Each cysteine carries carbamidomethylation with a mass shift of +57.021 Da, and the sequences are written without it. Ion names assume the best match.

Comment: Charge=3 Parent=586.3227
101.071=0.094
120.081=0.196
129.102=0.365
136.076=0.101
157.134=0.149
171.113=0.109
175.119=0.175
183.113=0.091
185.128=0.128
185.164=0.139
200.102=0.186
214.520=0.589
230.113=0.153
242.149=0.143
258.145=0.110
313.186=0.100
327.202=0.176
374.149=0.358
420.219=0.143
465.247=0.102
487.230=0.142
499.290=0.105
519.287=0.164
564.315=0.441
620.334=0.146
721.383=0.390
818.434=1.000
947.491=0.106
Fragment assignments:
101.07  imm. Q
175.12  y1
200.10  b2
258.15  internal-SGL
313.19  b3
420.22  y4
519.29  y5
620.33  y6
721.38  y7
818.43  y8
Best hit: AQLQSGLIQPTTVTSGR
Estimated confidence: secure
Also possible: n/a
Modifications: none | Chemical formula: C74H129N23O26 | Monoisotopic mass: 1755.9479 Da | Precursor mass error: -0.9 ppm | Explained intensity: 41% | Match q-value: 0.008 | Precursor neutral mass: 1755.946 Da

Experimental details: The sample analysed here came from Stylophora pistillata. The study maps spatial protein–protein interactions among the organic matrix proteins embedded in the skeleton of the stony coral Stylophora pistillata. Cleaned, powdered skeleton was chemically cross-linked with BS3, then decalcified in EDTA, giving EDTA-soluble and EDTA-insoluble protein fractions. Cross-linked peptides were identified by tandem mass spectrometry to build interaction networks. enzyme=trypsin. Spectra were acquired on Q Exactive HF.